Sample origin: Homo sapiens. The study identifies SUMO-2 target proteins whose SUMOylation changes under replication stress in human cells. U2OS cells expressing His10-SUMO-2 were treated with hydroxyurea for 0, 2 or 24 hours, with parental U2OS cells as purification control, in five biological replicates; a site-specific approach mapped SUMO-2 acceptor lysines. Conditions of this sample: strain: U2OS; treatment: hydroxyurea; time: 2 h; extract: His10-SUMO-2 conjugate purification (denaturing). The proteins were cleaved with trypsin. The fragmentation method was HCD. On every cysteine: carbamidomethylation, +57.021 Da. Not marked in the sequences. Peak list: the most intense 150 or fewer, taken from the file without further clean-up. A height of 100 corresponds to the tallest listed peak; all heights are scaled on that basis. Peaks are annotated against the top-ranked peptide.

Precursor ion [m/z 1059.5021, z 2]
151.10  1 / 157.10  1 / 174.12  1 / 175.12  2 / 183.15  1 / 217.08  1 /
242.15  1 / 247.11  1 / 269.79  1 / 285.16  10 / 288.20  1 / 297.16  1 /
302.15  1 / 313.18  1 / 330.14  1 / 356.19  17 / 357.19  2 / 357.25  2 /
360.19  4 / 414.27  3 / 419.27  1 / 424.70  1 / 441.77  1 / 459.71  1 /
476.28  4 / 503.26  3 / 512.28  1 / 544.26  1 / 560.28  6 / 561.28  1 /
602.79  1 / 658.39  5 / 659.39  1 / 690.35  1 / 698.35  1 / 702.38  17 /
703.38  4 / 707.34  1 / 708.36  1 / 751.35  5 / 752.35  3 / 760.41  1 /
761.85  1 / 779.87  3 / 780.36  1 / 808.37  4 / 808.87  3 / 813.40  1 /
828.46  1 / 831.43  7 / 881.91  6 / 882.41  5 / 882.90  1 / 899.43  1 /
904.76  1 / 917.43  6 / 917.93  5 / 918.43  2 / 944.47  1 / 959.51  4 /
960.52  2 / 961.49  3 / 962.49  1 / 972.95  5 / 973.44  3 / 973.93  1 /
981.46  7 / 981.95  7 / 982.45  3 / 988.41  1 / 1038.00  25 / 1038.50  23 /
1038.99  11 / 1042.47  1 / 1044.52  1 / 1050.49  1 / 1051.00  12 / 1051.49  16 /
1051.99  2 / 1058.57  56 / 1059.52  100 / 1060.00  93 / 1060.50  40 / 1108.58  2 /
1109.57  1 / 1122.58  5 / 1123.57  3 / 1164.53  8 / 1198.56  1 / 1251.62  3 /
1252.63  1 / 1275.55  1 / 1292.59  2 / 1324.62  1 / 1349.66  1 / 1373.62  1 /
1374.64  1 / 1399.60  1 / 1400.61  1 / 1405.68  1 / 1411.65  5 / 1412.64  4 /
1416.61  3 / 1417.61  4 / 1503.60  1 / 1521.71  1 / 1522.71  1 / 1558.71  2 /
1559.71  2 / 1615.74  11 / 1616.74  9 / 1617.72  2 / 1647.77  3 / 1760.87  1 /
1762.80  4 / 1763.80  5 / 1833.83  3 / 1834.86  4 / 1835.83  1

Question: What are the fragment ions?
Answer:
175.12 y1
288.20 y2
476.28 y4
702.38 y6
831.43 y7
959.51 y8
1122.58 y9
1251.62 y10
1411.65 y11
1558.71 y12
779.87 y12²⁺
1615.74 y13
808.37 y13²⁺
1762.80 y14
881.91 y14²⁺
1833.83 y15
917.43 y15²⁺
981.46 y16²⁺
157.10 b1
285.16 b2
356.19 b3
503.26 b4
560.28 b5
707.34 b6
1416.61 b11
813.40 y7-H2O
972.95 y16-NH3²⁺
1399.60 b11-NH3
1050.49 p-H2O²⁺
1051.00 p-NH3²⁺
217.08 int(ES)
357.19 b3 M+1
703.38 y6 M+1
780.36 y12²⁺ M+1
808.87 y13²⁺ M+1
882.41 y14²⁺ M+1
917.93 y15²⁺ M+1
918.43 y15²⁺ M+2
960.52 y8 M+1
981.95 y16²⁺ M+1
982.45 y16²⁺ M+2
1252.63 y10 M+1
1400.61 b11-NH3 M+1
1417.61 b11 M+1
1559.71 y12 M+1
1616.74 y13 M+1
1763.80 y14 M+1

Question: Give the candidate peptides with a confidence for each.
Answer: [Carbamyl]-LQAFGFCEYKEPESTLR, 0.99

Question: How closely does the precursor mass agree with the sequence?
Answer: Referenced to the computed m/z of 1059.5017, the error is +0.4 ppm.

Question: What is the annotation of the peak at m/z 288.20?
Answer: At m/z 288.20 the ion is y2, which denotes the last 2 residues (LR), charge 1+.

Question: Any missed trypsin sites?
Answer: missed=1; after K10.